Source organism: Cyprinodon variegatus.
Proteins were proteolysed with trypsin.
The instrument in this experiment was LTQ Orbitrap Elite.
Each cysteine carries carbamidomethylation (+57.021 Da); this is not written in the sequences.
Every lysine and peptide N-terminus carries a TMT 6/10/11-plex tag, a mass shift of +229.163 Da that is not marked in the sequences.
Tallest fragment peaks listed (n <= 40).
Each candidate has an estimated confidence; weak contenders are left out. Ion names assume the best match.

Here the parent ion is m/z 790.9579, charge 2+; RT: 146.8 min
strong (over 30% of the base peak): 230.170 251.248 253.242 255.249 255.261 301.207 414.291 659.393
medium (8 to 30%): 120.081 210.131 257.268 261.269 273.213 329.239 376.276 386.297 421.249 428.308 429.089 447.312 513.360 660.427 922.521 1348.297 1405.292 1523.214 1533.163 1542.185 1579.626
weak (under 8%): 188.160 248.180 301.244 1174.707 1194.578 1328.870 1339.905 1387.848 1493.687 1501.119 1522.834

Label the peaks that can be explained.
Imm-F	120.08
tag ion	230.17
a1	273.21
b1	301.21
y1	376.28
a2	386.30
b2	414.29
y2	447.31
b3	513.36
y4	659.39
b4	660.43
b6	922.52

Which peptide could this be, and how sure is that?
AIVFFDPDAK (prob. 99%)

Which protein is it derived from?
Hepatocyte nuclear factor 4, gamma (A0A3Q2CCM3), residues 310 to 319 (other genes whose proteins hold it: 1).

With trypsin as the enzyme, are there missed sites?
Zero.